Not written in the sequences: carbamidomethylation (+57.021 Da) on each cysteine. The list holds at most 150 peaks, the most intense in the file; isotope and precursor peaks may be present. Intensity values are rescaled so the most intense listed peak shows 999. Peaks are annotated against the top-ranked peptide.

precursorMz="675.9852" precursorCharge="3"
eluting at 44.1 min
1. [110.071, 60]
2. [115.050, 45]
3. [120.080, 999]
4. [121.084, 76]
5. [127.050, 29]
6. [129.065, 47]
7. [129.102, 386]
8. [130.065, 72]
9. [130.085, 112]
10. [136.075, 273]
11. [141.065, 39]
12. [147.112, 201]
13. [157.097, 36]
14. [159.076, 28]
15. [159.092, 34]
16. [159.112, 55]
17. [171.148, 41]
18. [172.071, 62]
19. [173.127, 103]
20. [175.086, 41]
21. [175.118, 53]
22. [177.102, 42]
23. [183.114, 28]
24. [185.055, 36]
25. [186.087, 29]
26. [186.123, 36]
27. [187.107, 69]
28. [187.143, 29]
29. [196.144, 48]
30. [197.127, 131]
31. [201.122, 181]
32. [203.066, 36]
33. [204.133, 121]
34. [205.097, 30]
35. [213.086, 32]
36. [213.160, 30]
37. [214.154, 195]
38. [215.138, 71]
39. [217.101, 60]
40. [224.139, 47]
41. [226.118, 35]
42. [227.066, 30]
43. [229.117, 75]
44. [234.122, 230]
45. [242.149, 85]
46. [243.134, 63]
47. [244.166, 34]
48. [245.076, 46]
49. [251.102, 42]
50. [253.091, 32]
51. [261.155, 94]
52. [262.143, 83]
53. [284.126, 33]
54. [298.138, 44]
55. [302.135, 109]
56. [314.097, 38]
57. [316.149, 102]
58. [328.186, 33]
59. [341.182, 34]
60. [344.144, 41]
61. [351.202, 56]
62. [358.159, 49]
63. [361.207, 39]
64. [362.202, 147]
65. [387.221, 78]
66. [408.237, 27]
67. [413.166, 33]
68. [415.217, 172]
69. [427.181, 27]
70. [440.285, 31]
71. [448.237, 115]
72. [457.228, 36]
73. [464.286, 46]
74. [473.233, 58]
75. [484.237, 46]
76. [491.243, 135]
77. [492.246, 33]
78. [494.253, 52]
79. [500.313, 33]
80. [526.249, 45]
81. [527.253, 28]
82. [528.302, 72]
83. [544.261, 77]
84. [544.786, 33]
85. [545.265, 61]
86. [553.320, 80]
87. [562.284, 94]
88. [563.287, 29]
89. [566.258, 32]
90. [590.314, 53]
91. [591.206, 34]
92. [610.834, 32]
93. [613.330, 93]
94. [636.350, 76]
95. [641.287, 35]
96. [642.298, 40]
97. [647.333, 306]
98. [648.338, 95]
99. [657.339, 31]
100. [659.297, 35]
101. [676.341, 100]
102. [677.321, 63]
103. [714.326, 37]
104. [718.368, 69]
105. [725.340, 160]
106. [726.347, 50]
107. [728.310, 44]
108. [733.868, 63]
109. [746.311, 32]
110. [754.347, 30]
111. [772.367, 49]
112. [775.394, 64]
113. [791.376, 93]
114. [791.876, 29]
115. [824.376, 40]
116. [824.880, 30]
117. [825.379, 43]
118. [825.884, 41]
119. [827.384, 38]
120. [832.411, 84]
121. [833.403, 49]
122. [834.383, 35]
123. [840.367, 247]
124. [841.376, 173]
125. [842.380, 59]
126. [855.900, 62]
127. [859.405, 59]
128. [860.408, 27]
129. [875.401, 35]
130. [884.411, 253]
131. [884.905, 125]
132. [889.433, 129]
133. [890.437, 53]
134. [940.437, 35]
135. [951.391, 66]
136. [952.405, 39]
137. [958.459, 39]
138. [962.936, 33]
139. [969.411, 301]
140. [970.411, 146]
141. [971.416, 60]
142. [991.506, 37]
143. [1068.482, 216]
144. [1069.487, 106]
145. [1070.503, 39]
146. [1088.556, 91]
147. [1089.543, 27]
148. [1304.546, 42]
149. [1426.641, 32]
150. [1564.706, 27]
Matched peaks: 129.10 [y1-H2O], 969.41 [y8], 136.08 [immonium Y], 840.37 [y7], 1068.48 [y9], 147.11 [y1], 201.12 [b2], 841.38 [y7 iso1], 415.22 [b4], 725.34 [y6], 970.41 [y8 iso1], 448.24 [y4], 130.09 [y1-NH3], 302.14 [int. SDV], 1069.49 [y9 iso1], 173.13 [a2], 316.15 [b3], 562.28 [y5], 262.14 [y2], 387.22 [a4], 544.26 [y5-H2O], 528.30 [b5], 951.39 [y8-H2O], 855.90 [y15++], 971.42 [y8 iso2], 842.38 [y7 iso2], 859.41 [b8], 726.35 [y6 iso1], 358.16 [int. IED], 772.37 [b7], 298.14 [b3-H2O], 344.14 [int. VED], 361.21 [y3], 958.46 [b9], 457.23 [int. DVIE], 328.19 [int. DVI], 657.34 [b6], 754.35 [b7-H2O], 563.29 [y5 iso1], 183.11 [b2-H2O], 860.41 [b8 iso1]
Matches:
* ISDVIEDSVVEDYNSVDK (0.99)
PTMs: none; Molecular formula: C86H136N20O36; Error: -4.4 ppm; Backbone bonds with an ion: 16 of 17; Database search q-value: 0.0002; Protein: Pogo transposable element with ZNF domain (POGZ, Q7Z3K3); Position in protein: 21-38; Organism: Homo sapiens; Observed mass: 2024.934 Da; Stretches of unproven order: I1-S2

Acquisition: The sample was obtained from Homo sapiens. Sample conditions: strain: A549; material: cell lysate immunoprecipitate; genotype: FGFR3 overexpression; extract: anti-FLAG immunoprecipitation. Protease for the digest: trypsin. MS2 spectra: HCD, acquired on Orbitrap Exploris 480.